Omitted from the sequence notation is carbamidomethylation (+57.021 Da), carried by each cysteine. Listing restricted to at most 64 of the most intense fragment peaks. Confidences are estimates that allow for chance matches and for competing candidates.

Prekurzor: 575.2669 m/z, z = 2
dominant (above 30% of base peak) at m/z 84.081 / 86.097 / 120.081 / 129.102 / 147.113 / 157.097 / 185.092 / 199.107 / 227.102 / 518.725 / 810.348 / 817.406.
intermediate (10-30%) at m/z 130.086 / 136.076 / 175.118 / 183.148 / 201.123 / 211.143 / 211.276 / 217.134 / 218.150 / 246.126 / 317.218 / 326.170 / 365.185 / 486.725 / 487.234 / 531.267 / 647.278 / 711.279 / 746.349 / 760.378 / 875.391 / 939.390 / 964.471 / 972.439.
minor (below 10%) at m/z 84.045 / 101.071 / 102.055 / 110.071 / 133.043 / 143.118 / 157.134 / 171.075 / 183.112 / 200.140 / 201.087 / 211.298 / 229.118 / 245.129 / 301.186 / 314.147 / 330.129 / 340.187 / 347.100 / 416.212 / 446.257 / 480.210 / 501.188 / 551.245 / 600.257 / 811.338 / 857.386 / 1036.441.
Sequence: IPEVCADM[Oxidation]AK
P(correct): 0.99
Calculated monoisotopic mass: 1148.5206 Da; Error: -1.2 ppm; Share of listed intensity explained: 52%; Backbone bonds with an ion: 9 of 9; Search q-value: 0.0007; Neutral mass: 1148.519 Da; Order not fixed by the main ion series: none
Ions assigned:
imm. E-H2O 84.045
imm. K-NH3 84.081
imm. L/I 86.097
imm. E 102.055
y1-H2O 129.102
y1-NH3 130.086
imm. C(cam) 133.043
y1 147.113
a2 183.148
y2-H2O 200.140
y2-NH3 201.123
b2 211.143
y2 218.150
y3-CH4SO 301.186
int(PEV) 326.170
b3 340.187
int(CAD) 347.100
y3 365.185
y4-CH4SO 416.212
y4 480.210
y9-CH4SO^2 486.725
y9-CH4SO^2 iso1 487.234
y9^2 518.725
y5 551.245
y6-CH4SO 647.278
y6 711.279
y7-CH4SO 746.349
y7 810.348
y7 iso1 811.338
y8-CH4SO 875.391
y8 939.390
y9-CH4SO 972.439
y9 1036.441

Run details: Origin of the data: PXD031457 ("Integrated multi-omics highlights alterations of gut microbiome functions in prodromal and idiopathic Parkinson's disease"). Conditions of this sample: organism: human gut metagenome; material: feces. Digestion: trypsin. Instrument | Q Exactive HF.